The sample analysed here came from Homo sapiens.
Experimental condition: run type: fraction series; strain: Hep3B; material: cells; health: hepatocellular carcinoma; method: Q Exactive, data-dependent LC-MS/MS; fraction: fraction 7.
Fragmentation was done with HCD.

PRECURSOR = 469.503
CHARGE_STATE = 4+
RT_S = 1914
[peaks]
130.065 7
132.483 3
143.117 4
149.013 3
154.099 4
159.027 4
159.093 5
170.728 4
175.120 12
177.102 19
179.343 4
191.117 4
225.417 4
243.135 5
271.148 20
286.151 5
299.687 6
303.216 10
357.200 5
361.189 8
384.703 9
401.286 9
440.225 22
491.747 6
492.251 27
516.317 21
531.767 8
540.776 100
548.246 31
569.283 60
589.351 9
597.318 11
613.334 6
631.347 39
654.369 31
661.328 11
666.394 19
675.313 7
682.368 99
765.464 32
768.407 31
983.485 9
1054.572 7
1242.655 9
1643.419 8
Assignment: REPWLLPSQHN(+0.98)DIIR, confident
Modifications: deamidation on N11
Elemental formula: C84H131N25O24
Bonds covered: 10 of 14
From protein: Neutral alpha-glucosidase AB (GANAB, Q14697)
Position in protein: 684-698
Organism: Homo sapiens
Neutral mass: 1873.983 Da
Interpreted peaks:
imm(W)	159.093
y1	175.120
b2	286.151
y6^2	384.703
y3	401.286
y7-NH3^2	440.225
y8^2	492.251
y4	516.317
y9-H2O^2	531.767
y9^2	540.776
b4	569.283
y10^2	597.318
y5-H2O	613.334
y5	631.347
a5	654.369
b5	682.368
y6	768.407
y8	983.485